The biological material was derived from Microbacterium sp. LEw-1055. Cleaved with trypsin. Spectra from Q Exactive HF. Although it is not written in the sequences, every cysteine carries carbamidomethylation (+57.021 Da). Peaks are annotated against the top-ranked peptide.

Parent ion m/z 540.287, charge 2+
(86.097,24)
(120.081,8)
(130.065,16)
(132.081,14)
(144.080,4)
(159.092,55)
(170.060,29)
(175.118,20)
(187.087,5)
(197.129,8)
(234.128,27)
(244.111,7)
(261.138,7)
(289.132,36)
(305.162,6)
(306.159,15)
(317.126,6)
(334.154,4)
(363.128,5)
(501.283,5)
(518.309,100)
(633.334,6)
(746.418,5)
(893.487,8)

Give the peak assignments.
86.097 [L/I immonium], 120.081 [F immonium], 159.092 [W immonium], 175.118 [y1], 197.129 [int PV], 305.162 [y2-NH3], 306.159 [a2], 334.154 [b2], 501.283 [y4-NH3], 518.309 [y4], 633.334 [y5], 746.418 [y6], 893.487 [y7]

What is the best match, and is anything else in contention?
WFLDPVFR (prob. 99%)